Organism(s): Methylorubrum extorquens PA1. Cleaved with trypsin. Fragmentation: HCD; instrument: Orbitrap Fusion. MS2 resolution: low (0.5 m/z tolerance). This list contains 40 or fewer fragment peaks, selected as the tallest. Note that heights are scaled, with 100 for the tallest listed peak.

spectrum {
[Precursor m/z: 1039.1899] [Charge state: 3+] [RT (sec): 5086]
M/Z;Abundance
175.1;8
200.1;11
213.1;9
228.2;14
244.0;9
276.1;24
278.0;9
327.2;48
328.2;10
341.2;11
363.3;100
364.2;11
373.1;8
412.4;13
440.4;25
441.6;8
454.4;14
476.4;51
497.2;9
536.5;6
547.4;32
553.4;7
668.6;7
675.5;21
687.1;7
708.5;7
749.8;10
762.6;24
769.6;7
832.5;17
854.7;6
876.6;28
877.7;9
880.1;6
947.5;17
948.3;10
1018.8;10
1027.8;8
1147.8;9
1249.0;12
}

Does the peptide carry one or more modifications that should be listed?
The answer is no.

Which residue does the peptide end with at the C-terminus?
Arginine (R)

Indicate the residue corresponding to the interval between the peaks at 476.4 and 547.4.
Measured gap 71.0 versus residue mass 71.0: a match to alanine (A).

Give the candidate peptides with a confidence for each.
  LVNILDTGASNLTNADLNEEAANSQALSTR	99%

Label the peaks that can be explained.
175.1 (y1); 213.1 (b2); 276.1 (y2); 327.2 (b3); 363.3 (y3); 364.2 (y3 iso1); 412.4 (a4); 440.4 (b4); 476.4 (y4); 536.5 (b5-NH3); 547.4 (y5); 553.4 (b5); 668.6 (b6); 675.5 (y6); 749.8 (b15^2); 762.6 (y7); 769.6 (b7); 854.7 (b17-H2O^2); 876.6 (y8); 877.7 (y8 iso1); 947.5 (y9); 948.3 (y9 iso1); 1018.8 (y10); 1147.8 (y11)